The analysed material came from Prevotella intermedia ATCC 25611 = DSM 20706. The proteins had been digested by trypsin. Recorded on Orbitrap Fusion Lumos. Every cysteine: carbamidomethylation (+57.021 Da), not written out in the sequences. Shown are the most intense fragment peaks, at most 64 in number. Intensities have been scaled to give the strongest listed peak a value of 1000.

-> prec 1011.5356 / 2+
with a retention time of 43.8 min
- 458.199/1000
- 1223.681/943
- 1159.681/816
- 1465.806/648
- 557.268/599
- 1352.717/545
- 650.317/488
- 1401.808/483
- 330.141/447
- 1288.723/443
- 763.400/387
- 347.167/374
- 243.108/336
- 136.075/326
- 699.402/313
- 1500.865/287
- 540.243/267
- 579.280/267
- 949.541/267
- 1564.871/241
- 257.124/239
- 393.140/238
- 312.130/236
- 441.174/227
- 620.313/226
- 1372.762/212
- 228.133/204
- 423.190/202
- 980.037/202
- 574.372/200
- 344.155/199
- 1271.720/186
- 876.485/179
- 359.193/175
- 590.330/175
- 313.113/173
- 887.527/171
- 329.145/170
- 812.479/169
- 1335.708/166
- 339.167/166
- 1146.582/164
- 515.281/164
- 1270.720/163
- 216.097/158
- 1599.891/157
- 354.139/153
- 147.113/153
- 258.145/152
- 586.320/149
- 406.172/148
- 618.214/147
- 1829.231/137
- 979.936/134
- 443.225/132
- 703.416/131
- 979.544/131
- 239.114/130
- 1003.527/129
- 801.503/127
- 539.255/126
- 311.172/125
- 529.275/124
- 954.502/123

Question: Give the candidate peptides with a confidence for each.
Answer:
1) NSQQVIEPLHILAGVM(ox)EK | high, 99%

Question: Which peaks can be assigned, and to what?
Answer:
  147.113 y1
  216.097 internal SQ
  228.133 internal QV
  257.124 internal QQ
  258.145 y2-H2O
  312.130 b3-H2O
  313.113 b3-NH3
  330.141 b3
  344.155 internal SQQ
  359.193 y3-CH4SO
  423.190 y3
  441.174 b4-NH3
  443.225 internal SQQV
  458.199 b4
  515.281 y5-CH4SO
  529.275 a5
  539.255 b5-H2O
  540.243 b5-NH3
  557.268 b5
  574.372 internal PLHIL
  579.280 y5
  586.320 y6-CH4SO
  650.317 y6
  699.402 y7-CH4SO
  763.400 y7
  876.485 y8
  949.541 y9-CH4SO
  979.544 precursor-CH4SO++
  980.037 precursor-CH4SO++ 13C
  1146.582 b10
  1159.681 y11-CH4SO
  1223.681 y11
  1288.723 y12-CH4SO
  1335.708 y12-NH3
  1352.717 y12
  1372.762 b12
  1401.808 y13-CH4SO
  1465.806 y13
  1564.871 y14
  1599.891 b15